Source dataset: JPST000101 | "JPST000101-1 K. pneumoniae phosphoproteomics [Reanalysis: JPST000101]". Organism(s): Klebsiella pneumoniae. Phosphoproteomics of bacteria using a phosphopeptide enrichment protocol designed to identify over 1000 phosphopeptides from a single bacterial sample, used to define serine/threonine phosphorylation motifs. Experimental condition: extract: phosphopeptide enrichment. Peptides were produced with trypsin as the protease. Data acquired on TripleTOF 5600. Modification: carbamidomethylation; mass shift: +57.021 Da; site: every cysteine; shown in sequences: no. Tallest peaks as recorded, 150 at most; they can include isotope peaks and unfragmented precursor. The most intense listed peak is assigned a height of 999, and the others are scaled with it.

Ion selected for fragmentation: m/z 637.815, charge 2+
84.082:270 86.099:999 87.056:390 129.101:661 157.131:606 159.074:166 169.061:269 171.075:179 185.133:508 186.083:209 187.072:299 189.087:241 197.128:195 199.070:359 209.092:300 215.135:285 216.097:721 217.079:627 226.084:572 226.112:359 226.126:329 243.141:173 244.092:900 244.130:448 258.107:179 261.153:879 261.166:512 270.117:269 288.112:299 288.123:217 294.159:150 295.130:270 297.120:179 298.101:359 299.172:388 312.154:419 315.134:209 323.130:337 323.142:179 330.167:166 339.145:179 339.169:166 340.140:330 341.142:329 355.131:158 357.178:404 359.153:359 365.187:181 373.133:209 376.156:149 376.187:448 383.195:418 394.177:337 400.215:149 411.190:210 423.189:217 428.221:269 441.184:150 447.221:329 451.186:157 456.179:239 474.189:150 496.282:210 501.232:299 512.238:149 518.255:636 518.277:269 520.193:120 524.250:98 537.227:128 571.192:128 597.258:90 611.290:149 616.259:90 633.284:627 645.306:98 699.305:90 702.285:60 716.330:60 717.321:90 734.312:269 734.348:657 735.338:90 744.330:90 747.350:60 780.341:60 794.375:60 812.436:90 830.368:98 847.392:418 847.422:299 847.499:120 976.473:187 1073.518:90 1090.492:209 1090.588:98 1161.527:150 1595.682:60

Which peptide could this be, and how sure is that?
LANELTDAADNK
ID confidence: 99%

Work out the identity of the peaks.
84.082 immonium K-NH3, 86.099 immonium L/I, 87.056 immonium N, 129.101 y1-H2O, 157.131 a2, 244.130 y2-NH3, 258.107 internal DAA, 261.153 y2, 299.172 b3, 312.154 internal LTD-H2O, 330.167 internal LTD, 339.169 internal NEL-H2O, 357.178 internal NEL, 359.153 y3-NH3, 373.133 internal DAAD, 376.187 y3, 411.190 b4-NH3, 428.221 b4, 447.221 y4, 501.232 y5-NH3, 518.255 y5, 616.259 y6-NH3, 633.284 y6, 716.330 y7-H2O, 847.422 y8, 976.473 y9, 1090.492 y10, 1161.527 y11

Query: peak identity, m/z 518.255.
It is y5 at m/z 518.255: the last 5 residues (AADNK), charge 1+.

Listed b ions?
b3 and b4.

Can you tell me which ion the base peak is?
The peak at m/z 86.099 is assigned to immonium L/I, which represents the immonium ion of leucine or isoleucine.

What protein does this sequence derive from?
Small ribosomal subunit protein uS7 (rpsG, A6TEX9), residues 120 to 131.